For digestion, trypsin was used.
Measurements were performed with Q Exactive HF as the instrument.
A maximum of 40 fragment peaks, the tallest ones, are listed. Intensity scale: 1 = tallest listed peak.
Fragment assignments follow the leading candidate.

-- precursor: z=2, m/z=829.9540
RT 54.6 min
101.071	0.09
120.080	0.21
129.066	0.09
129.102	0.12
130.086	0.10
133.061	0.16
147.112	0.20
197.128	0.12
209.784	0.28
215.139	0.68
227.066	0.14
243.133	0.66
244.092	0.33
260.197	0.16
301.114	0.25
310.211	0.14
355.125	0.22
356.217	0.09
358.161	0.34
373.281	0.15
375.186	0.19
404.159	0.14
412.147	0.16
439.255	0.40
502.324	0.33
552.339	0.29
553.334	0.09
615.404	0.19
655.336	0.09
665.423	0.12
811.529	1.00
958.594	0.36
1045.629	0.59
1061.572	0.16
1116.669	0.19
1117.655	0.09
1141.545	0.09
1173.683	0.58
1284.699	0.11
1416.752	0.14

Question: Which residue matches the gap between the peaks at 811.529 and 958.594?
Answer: The interval measures 147.065 and matches phenylalanine (F), residue mass 147.068.

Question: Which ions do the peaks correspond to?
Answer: 147.11 is y1 +K, 260.20 is y2 +L, 373.28 is y3 +I, 502.32 is y4 +E, 615.40 is y5 +I, 811.53 is y7 +PV, 958.59 is y8 +F, 1045.63 is y9 +S, 1116.67 is y10 +A, 1173.68 is y11 +G, 243.13 is b2 +IE, 358.16 is b3 +D, 129.10 is y1-H2O, 130.09 is y1-NH3, 215.14 is a2, 129.07 is internal-GA, 197.13 is internal-PV, 244.09 is internal-DQ, 301.11 is internal-DQG, 310.21 is internal-PVI, 356.22 is internal-IEI, 439.26 is internal-PVIE, 552.34 is internal-PVIEI, 665.42 is internal-PVIEIL, 101.07 is immonium Q, 120.08 is immonium F

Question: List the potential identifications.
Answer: IEDQGASFPVIEILK
Match confidence: confident, 99%

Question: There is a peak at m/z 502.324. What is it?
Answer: m/z 502.324 = y4; the last 4 residues (EILK), charge 1+.